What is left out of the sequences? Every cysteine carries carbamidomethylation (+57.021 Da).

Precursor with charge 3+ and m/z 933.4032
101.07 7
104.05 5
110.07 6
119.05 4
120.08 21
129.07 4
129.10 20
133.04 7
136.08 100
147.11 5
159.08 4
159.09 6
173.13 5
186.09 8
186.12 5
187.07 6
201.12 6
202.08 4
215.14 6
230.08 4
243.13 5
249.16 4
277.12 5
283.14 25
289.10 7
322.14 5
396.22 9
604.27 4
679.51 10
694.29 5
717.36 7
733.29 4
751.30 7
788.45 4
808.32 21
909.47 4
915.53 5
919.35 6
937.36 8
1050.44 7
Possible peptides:
1. SAYPGQITSNMFCAGYLEGGKDSCQG (0.90)
Mods: only the fixed ones
Formula: C117H176N32O42S3
Theoretical neutral mass: 2797.1782 Da
Share of listed intensity explained: 75%
Backbone bonds with an ion: 8 of 25
Taxon: Bos taurus
Neutral mass: 2797.188 Da
Residues whose order the peaks leave open: S1-A2, P4-Q6, T8-L17, K21-G26
Peaks accounted for: 101.07 = immonium Q, 104.05 = immonium M, 120.08 = immonium F, 129.07 = internal AG, 133.04 = immonium C(cam), 136.08 = immonium Y, 159.08 = b(2), 186.09 = y(2)-H2O, 186.12 = internal GK, 187.07 = y(2)-NH3, 202.08 = internal SN, 215.14 = internal IT, 243.13 = internal LE, 283.14 = internal PGQ, 289.10 = internal CQ, 322.14 = b(3), 396.22 = internal PGQI, 604.27 = b(6), 694.29 = y(6), 717.36 = b(7), 733.29 = y(7)-H2O, 751.30 = y(7), 808.32 = y(8), 919.35 = y(9)-H2O, 937.36 = y(9)

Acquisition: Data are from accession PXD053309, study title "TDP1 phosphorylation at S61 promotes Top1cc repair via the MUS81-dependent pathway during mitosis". Sampled organism(s): Homo sapiens. Digestion: trypsin. For these measurements the instrument was Q Exactive and fragmentation was done by HCD.